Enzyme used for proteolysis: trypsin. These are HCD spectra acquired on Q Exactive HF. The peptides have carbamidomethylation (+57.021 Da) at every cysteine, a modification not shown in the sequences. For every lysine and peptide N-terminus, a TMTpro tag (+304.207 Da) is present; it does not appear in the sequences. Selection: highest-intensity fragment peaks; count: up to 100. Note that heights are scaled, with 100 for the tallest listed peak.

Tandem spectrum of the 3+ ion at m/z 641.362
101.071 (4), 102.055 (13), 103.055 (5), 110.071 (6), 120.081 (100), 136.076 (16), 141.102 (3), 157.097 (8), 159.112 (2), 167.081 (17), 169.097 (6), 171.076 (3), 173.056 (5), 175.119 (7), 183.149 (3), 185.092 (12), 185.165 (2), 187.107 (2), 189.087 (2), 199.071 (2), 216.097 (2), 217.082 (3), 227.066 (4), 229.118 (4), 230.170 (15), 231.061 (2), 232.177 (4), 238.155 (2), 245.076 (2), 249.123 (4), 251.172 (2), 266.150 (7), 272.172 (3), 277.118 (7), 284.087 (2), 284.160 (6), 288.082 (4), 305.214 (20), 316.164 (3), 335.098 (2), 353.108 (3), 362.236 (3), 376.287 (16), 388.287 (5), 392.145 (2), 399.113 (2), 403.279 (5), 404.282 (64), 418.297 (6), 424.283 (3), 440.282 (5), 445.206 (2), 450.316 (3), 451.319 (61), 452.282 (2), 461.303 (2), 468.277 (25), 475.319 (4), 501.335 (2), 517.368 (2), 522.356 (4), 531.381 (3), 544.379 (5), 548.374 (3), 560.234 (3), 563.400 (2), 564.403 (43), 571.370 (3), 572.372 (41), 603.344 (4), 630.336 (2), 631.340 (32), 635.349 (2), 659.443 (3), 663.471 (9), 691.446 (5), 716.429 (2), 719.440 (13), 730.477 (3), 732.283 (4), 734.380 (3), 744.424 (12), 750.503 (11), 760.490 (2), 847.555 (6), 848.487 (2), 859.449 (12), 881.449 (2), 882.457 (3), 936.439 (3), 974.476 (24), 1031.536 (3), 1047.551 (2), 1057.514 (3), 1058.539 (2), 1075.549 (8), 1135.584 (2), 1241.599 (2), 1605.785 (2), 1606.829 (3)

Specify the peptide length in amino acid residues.
It has 11 residues.

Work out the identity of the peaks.
136.076 Imm-Y | 266.150 internal-PSV-H2O | 284.160 internal-PSV | 305.214 tag ion | 424.283 y(5)²⁺ | 440.282 a(1) | 451.319 y(1) | 468.277 b(1) | 564.403 y(2) | 603.344 a(2) | 631.340 b(2) | 663.471 y(3) | 716.429 a(3) | 744.424 b(3) | 750.503 y(4) | 847.555 y(5) | 859.449 b(4) | 974.476 b(5) | 1057.514 b(6)-H2O | 1241.599 b(8)-H2O

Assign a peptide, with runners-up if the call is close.
#1 YYLDDTPSVIK (prob. 99%)

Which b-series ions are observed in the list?
b1, b2, b3, b4 and b5.